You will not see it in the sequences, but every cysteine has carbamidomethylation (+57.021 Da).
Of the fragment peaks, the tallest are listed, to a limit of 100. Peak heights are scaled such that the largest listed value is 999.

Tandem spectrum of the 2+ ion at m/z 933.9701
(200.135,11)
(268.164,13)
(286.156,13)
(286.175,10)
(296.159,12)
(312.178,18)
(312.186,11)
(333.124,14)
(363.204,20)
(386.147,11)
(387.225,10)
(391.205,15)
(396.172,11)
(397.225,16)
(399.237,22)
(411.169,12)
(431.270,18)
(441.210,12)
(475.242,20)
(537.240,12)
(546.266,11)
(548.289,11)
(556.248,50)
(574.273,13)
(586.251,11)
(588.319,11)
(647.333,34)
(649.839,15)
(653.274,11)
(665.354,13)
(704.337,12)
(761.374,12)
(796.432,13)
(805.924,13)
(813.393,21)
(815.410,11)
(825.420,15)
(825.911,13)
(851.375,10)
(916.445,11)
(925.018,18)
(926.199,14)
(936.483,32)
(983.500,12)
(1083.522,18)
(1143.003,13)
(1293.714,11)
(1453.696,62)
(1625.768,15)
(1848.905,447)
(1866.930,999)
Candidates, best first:
  QIATCPITGEAHLYHR, probability 0.90
Chemical formula: C81H127N25O24S; Calculated mass: 1865.9207 Da; Mass error: +2.7 ppm; Protein match: Large ribosomal subunit protein bL32 (rpmF, A5FM90)
Peak labels: 1866.93 prec | 1453.70 y12 | 556.25 b5-H2O | 647.33 y11²⁺ | 813.39 y14²⁺ | 475.24 y3 | 1083.52 y9 | 312.18 y2 | 1625.77 y14 | 574.27 b5 | 796.43 y6 | 296.16 b3-NH3 | 546.27 a5 | 588.32 y4

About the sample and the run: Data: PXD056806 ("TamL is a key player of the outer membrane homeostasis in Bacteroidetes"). The sample was prepared from Flavobacterium johnsoniae. Experimental condition: medium: CYE medium. Peptides were produced with trypsin as the protease. MS used: timsTOF Pro.